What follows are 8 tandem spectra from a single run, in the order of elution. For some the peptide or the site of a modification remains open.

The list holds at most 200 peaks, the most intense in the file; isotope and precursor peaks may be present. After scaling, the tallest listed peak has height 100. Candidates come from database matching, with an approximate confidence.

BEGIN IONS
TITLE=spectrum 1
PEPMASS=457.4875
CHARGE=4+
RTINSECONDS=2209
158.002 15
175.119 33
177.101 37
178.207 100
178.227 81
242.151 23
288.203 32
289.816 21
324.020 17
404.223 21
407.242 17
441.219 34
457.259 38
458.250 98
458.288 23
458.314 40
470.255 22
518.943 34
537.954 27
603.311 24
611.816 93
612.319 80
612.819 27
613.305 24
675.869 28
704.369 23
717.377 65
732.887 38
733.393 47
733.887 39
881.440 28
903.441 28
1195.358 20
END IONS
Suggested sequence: ASGFK(gg)GQRPETLHER
Assignment confidence: probable, 90%
Elemental formula: C77H123N27O25; Theoretical neutral mass: 1825.9183 Da; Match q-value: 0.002; Organism: Homo sapiens
Fragment annotation: y10++ 611.816; y10++ iso1 612.319; y11++ iso1 733.393; y11++ iso2 733.887; y11++ 732.887; y3 441.219; y1 175.119; y7 881.440; y10++ iso2 612.819; y12+++ 537.954

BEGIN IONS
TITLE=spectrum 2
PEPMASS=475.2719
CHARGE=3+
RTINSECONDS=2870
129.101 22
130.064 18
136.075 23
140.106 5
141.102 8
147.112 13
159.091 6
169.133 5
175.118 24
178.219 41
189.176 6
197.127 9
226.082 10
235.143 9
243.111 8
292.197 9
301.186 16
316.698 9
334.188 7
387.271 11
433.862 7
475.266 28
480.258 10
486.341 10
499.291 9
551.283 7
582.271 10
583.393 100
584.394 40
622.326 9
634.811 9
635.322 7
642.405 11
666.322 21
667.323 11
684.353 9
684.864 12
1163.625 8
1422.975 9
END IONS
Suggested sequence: ENINQK(gg)PVVLR
Assignment confidence: probable, 90%
Elemental formula: C61H106N20O19; Theoretical neutral mass: 1422.7943 Da; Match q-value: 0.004; Organism: Homo sapiens
Fragment annotation: y5 583.393; y5 iso1 584.394; y1 175.118; y3 387.271; b2-H2O 226.082; y4 486.341; y5++ 292.197

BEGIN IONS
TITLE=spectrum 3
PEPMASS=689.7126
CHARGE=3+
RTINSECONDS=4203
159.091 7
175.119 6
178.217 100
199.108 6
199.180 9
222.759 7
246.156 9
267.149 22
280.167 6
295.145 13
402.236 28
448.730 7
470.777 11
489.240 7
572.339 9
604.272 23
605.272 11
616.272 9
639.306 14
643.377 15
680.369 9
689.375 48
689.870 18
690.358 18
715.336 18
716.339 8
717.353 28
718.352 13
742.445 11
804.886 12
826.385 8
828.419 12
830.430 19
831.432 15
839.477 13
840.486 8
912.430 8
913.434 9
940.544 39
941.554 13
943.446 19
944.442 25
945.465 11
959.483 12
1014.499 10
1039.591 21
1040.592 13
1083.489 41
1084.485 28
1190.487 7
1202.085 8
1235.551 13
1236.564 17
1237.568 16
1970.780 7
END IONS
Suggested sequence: WEQQSK(gg)LLPTVAGIPASK
Assignment confidence: probable, 90%
Elemental formula: C93H151N25O28; Theoretical neutral mass: 2066.1160 Da; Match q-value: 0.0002; Organism: Homo sapiens
Fragment annotation: y10 940.544; y4 402.236; y7 643.377; y10 iso1 941.554; y8 742.445; y10++ 470.777; b7 1014.499; y6 572.339; imm(W) 159.091
Probable second peptide in the scan: RAEDGSVIDYELIDQDAR (3+, m/z 689.00): y1 175.119; y2 246.156; y4 489.240; y5 604.272; b6 616.272; b7 715.336; y6 717.353; b8 828.419; y7 830.430; b9 943.446; y8 959.483; b11 1235.551; y10 1237.568

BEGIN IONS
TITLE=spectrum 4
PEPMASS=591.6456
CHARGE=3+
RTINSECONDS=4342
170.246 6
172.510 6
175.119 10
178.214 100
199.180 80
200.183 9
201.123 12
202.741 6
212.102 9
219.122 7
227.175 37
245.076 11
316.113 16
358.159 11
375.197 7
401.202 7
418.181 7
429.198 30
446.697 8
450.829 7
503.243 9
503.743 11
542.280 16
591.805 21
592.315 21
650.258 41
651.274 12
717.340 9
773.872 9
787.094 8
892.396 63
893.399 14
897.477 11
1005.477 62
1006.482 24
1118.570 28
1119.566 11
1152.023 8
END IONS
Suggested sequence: LLIDEAILK(gg)C(cam)DAER
Assignment confidence: confident, 99%
Elemental formula: C75H129N21O26S; Theoretical neutral mass: 1771.9138 Da; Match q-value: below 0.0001; Organism: Homo sapiens
Fragment annotation: a2 199.180; y6 892.396; y7 1005.477; y5 650.258; b2 227.175; internal IDEA 429.198; y8 1118.570; y7 iso1 1006.482; internal DEA 316.113; y6 iso1 893.399; internal DE 245.076; y7++ iso1 503.743; y8 iso1 1119.566; internal IDE 358.159; y1 175.119; y7++ 503.243; y12++ 773.872; a2 iso1 200.183; y11++ 717.340; y6++ 446.697; y3 375.197

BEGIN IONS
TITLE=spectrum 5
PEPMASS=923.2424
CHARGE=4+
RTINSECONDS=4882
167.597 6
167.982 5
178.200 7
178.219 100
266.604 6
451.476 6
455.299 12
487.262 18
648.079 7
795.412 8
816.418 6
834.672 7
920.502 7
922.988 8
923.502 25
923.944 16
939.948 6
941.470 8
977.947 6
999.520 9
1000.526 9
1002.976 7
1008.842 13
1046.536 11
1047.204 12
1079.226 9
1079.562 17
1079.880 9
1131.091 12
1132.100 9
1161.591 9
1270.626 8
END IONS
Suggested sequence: VLK(gg)VLSVC(cam)SSNKPAIVEAGGMQALGLHLTDPSQR
Assignment confidence: possible, 55%
Lower-ranked matches: VLKVLSVC(cam)SSNK(gg)PAIVEAGGMQALGLHLTDPSQR, unlikely, 5%
Localization is not certain.
Fragment annotation, assuming the first: y4 487.262; y31+++ iso1 1079.562; y22++ 1131.091; b3 455.299; y31+++ 1079.226; y7 816.418

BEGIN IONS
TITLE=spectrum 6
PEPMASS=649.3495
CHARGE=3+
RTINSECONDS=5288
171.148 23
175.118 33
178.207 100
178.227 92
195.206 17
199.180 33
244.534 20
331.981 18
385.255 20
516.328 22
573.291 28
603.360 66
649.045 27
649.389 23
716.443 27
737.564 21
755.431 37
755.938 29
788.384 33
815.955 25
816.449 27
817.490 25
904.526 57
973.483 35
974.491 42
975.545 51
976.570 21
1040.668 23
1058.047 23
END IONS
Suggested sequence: LLDNWDTLASTLSK(gg)VR
Assignment confidence: probable, 90%
Elemental formula: C85H140N24O28; Theoretical neutral mass: 1945.0269 Da; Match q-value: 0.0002; Organism: Bos taurus
Fragment annotation: y4 603.360; y7 904.526; y8 975.545; y1 175.118; a2 199.180; y5 716.443; y6 817.490; y3 516.328

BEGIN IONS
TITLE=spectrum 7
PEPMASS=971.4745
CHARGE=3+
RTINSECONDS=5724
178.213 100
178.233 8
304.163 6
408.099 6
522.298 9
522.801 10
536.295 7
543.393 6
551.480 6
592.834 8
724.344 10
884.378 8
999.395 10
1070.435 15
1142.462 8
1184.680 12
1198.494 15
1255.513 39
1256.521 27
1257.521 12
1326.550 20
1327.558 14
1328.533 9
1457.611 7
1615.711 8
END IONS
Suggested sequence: K(gg)VIEINPYLLGTMAGGAADC(cam)SFWER
Assignment confidence: probable, 90%
Elemental formula: C129H198N34O39S2; Theoretical neutral mass: 2911.3997 Da; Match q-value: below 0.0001; Organism: Homo sapiens
Fragment annotation: y11 1255.513; y11 iso1 1256.521; y12 1326.550; y10 1198.494; y8 1070.435; y12 iso1 1327.558; b9 1184.680; y11 iso2 1257.521; y7 999.395; y5 724.344; b9++ 592.834; y6 884.378; y13 1457.611; b8++ 536.295; y2 304.163

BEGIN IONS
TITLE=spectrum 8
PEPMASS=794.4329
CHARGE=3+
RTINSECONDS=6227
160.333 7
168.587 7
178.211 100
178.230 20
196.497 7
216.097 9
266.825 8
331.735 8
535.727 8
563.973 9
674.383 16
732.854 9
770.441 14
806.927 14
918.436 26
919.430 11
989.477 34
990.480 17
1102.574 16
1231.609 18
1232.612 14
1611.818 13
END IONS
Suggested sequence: QLSQSLLPAIVELAEDAK(gg)WR
Assignment confidence: probable, 90%
Elemental formula: C106H173N29O33; Theoretical neutral mass: 2380.2751 Da; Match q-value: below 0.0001
Fragment annotation: y7 989.477; y6 918.436; y9 1231.609; y7 iso1 990.480; y4 674.383; y8 1102.574; y9 iso1 1232.612; b7 770.441; y13 1611.818

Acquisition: Sample organism: Homo sapiens. The sample: strain: HEK293T; material: cells; genotype: mysterin ATPase mutant (K2426A/K2775A) overexpression; extract: K-ε-GG ubiquitin remnant peptide enrichment. Digestion of the proteins employed trypsin. Fragmentation: HCD; instrument: Orbitrap Fusion Lumos.